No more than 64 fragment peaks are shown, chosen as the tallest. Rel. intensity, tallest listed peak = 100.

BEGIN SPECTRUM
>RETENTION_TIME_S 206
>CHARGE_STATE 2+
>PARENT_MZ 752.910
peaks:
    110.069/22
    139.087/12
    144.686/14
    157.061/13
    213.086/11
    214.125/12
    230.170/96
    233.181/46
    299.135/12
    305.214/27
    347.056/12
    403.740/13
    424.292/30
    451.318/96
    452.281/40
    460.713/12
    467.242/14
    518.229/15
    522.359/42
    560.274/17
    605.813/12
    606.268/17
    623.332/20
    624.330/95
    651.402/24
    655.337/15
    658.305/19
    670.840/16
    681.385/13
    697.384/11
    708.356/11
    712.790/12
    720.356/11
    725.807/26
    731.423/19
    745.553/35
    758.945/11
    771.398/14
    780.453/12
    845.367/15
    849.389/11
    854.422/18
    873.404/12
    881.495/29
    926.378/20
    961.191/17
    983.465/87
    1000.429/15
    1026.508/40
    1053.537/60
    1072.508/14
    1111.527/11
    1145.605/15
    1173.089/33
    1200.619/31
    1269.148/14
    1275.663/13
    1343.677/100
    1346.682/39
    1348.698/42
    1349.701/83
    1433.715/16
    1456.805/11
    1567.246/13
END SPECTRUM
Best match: [TMTpro]-FGDTEEAK[TMTpro] 0.99
Modified residues: a TMTpro tag on the N-terminus and a TMTpro tag on K8
Formula: C54[13C]14H107N11[15N]4O22
Protein's organism: Homo sapiens
Peptide ends: one end was not made by the enzyme
Order not shown by the fragments: G2-D3
Marked peaks: 305.21 tag ion, 424.29 a1, 451.32 y1, 452.28 b1, 522.36 y2, 624.33 b3, 651.40 y3, 780.45 y4, 854.42 b5, 881.50 y5, 983.47 b6, 1053.54 y7

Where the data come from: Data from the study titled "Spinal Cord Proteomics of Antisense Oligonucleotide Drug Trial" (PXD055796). Sample origin: Homo sapiens. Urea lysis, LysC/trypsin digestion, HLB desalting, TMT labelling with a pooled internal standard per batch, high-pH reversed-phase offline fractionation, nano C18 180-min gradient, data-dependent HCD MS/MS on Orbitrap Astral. Recorded for this sample: run type: fraction series; material: spinal cord tissue; extract: high-pH reversed-phase peptide fraction; fraction: 60. Digestion: trypsin. Spectra from Orbitrap Astral, fragmentation method HCD.